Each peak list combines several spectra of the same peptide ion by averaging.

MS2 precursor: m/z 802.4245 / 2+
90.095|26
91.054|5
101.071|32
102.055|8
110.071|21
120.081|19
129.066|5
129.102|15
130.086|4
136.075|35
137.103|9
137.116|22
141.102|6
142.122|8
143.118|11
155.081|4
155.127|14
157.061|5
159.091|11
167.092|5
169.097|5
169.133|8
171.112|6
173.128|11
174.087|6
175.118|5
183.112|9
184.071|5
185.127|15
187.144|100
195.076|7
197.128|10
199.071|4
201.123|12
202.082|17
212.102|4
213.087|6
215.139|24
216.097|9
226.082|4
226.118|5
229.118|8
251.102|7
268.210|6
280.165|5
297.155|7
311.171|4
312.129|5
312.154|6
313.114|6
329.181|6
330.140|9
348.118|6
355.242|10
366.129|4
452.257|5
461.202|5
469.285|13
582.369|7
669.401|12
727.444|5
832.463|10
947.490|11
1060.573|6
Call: TINSQLDYSLNSLK(+8) - firm, 99%
Cleavages seen: 11 of 13; Protein: Protein YdgA (ydgA, P77804); Species: Escherichia coli
Annotation: 155.13: y1+, 268.21: y2+, 355.24: y3+, 469.29: y4+, 582.37: y5+, 669.40: y6+, 832.46: y7+, 947.49: y8+, 1060.57: y9+, 215.14: b2+, 329.18: b3+, 137.12: y1-H2O+, 452.26: y4-NH3+, 197.13: b2-H2O+, 311.17: b3-H2O+, 312.15: b3-NH3+, 187.14: a2+, 312.13: NSQ-H2O internal, 330.14: NSQ internal, 348.12: DYS-H2O internal, 366.13: DYS internal, 101.07: imm(Q), 136.08: imm(Y)

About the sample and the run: The sample was obtained from Escherichia coli. Fragmentation was done with HCD.